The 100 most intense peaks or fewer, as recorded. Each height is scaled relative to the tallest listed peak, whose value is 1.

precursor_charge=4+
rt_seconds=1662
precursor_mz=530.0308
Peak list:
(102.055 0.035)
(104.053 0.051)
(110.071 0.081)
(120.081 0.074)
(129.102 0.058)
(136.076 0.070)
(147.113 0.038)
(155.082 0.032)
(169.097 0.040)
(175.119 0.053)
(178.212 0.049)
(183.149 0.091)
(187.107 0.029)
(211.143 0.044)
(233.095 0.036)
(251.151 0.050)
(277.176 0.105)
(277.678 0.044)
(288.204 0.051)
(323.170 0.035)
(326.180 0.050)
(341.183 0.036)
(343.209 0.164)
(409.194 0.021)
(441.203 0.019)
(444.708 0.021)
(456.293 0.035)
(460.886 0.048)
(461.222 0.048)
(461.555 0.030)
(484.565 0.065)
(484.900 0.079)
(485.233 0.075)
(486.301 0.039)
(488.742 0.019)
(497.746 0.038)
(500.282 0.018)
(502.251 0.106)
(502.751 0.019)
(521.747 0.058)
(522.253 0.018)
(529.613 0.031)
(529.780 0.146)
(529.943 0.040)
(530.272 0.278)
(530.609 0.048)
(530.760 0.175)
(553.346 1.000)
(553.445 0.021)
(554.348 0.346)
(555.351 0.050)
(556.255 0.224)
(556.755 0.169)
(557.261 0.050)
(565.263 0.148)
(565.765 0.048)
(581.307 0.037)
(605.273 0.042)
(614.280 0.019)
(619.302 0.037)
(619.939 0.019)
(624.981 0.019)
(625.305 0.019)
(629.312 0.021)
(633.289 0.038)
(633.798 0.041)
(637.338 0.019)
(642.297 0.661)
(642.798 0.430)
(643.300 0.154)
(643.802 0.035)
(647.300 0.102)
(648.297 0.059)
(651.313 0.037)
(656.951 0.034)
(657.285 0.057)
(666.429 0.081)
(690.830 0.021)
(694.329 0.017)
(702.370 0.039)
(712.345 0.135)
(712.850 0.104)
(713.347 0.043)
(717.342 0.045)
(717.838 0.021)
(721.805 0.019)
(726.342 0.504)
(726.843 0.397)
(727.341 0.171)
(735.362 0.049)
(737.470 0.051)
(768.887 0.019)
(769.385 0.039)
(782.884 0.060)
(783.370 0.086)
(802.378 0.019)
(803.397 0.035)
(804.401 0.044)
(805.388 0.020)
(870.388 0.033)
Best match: HRDTHPGSPGSPGPALRPLPA 85% / HRDTHPGSPGSPGPALPRLPA 15%
These differ by one swap of neighbours.
Modified residues: none
Chemical formula: C92H145N31O27
Calculated monoisotopic mass: 2116.0926 Da
Bond coverage: 10 of 20
Termini: one end was not made by the enzyme
Stretches of unproven order: H1-D3, T4-H5, P6-S8, P9-G10, P12-G13, R17-L19, P20-A21
Identified fragments for the leading candidate:
553.346 → y5
642.297 → b13++
726.342 → b15++
642.798 → b13++ iso1
726.843 → b15++ iso1
554.348 → y5 iso1
556.255 → b11-H2O++
727.341 → b15++ iso2
556.755 → b11-H2O++ iso1
643.300 → b13++ iso2
565.263 → b11++
277.176 → y5++
647.300 → b5
183.149 → PL-CO internal
783.370 → b7-H2O
666.429 → y6
110.071 → immonium H
484.900 → b15+++ iso1
485.233 → b15+++ iso2
484.565 → b15+++
782.884 → b16++
648.297 → b5 iso1
521.747 → b10++
737.470 → y7
555.351 → y5 iso2
557.261 → b11-H2O++ iso2
461.222 → b14+++ iso1
565.765 → b11++ iso1
460.886 → b14+++
717.342 → b15-H2O++
211.143 → PL internal
277.678 → y5++ iso1
605.273 → b12-NH3++
633.798 → b13-H2O++ iso1
169.097 → y2-H2O
633.289 → b13-H2O++
619.302 → a5
643.802 → b13++ iso3
323.170 → PGPA internal
870.388 → b8-H2O
155.082 → PG internal
461.555 → b14+++ iso2
187.107 → y2
717.838 → b15-H2O++ iso1
690.830 → b14++
444.708 → b8++
409.194 → b3
522.253 → b10++ iso1

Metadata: Recorded for this sample: run type: standard; material: synthetic tryptic peptide pool. For these measurements the instrument was Orbitrap Fusion ETD and fragmentation was done by HCD. These are synthetic peptides, not a digest.